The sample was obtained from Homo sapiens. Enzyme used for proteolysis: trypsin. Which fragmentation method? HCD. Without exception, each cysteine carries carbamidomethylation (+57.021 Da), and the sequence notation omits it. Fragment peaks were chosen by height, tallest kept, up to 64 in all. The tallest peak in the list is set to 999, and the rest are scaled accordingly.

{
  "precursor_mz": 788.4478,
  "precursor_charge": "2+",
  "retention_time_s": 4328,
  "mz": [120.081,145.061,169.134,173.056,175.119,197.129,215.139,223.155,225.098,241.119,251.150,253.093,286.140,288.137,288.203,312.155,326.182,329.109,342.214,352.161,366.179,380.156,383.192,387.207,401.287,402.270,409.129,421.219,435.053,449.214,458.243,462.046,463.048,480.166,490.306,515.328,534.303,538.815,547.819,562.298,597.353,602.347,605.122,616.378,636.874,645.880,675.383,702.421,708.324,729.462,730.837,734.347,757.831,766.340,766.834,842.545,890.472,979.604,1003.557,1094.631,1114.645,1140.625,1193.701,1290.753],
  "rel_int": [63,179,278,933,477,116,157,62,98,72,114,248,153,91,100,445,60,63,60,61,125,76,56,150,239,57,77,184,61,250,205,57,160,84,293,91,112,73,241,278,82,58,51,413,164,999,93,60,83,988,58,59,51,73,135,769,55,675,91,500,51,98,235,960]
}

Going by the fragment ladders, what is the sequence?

Charge 2+ and m/z 788.4478 put the neutral mass of the precursor at 1574.881 Da.

In the y series, reading runs from the C-terminus and begins at water plus a proton (19.018):
y1 175.119: +156.101 = R
y2 288.203: +113.084 = L/I
y3 401.287: +113.084 = L/I
y4 515.328: +114.041 = N
y5 616.378: +101.050 = T
y6 729.462: +113.084 = L/I
y7 842.545: +113.083 = L/I
y8 979.604: +137.059 = H
y9 1094.631: +115.027 = D
y10 1193.701: +99.070 = V
y11 1290.753: +97.052 = P
From the final y ion to the whole peptide (MH+): 285.14 = a gap, perhaps E + R, or V + W

From the N-terminus, the b series, with one proton (1.007) as its origin:
b? 173.056: +172.049 = a gap, perhaps D + G
b? 286.140: +113.084 = L/I
b? 383.192: +97.052 = P
b? 734.347: +351.155 = a gap that this step does not resolve

Together the steps give (172.049 Da)LPVDHLLTNLLR, with each open stretch written as its mass. L = Leu or Ile.

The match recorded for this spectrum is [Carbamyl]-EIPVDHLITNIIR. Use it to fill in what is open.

172.049 = [Carbamyl]-E (calculated 172.048)
The whole peptide comes to 1574.878 Da, against 1574.881 measured.

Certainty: 99%
Matched peaks:
- y(11)++, 645.880
- y(6), 729.462
- y(11), 1290.753
- b(1), 173.056
- y(7), 842.545
- y(8), 979.604
- y(9), 1094.631
- y(1), 175.119
- internal PVD, 312.155
- y(5), 616.378
- y(8)++, 490.306
- internal PV-CO, 169.134
- internal PVDHL, 562.298
- internal PVDH, 449.214
- internal DH, 253.093
- y(9)++, 547.819
- y(3), 401.287
- y(10), 1193.701
- a(1), 145.061
- y(11)-H2O++, 636.874
- internal IT, 215.139
- b(2), 286.140
- internal DHL, 366.179
- internal PV, 197.129
- internal HL, 251.150
- y(2), 288.203
- internal DH-CO, 225.098
- internal PVDHLI, 675.383
- y(4), 515.328
- y(10)++, 597.353
- y(9)-H2O++, 538.815
- internal HL-CO, 223.155
- internal VDH, 352.161
- y(12)++, 702.421
- b(6), 734.347
- b(3), 383.192